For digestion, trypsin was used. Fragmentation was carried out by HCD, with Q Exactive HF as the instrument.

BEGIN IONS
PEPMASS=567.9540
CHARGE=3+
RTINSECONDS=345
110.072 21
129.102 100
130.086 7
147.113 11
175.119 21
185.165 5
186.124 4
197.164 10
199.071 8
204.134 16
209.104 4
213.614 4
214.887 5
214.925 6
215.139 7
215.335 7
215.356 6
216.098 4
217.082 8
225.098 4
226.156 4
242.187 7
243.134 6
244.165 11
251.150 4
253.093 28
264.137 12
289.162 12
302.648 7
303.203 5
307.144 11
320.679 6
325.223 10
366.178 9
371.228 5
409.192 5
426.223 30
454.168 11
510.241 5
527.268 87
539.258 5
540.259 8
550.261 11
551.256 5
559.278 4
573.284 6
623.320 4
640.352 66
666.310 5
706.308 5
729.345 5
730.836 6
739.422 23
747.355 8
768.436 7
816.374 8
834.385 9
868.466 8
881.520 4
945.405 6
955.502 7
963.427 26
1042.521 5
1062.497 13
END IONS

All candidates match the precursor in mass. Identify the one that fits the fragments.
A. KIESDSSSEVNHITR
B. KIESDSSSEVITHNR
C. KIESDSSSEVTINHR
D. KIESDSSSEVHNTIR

Option B: KIESDSSSEVITHNR.

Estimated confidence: firm, 99%
Identified fragments:
y1+	175.119
y2+	289.162
y3+	426.223
y3++	213.614
y4+	527.268
y4++	264.137
y5+	640.352
y5++	320.679
y6+	739.422
y7+	868.466
y8+	955.502
y9+	1042.521
y12++	666.310
y13++	730.836
b2+	242.187
b3+	371.228
b5+	573.284
b7+	747.355
b8+	834.385
b9+	963.427
b10+	1062.497
y3-NH3+	409.192
y4-NH3+	510.241
y5-NH3+	623.320
b7-H2O+	729.345
b8-H2O+	816.374
int. ES-H2O	199.071
int. IT	215.139
int. ES	217.082
int. IE	243.134
immonium H	110.072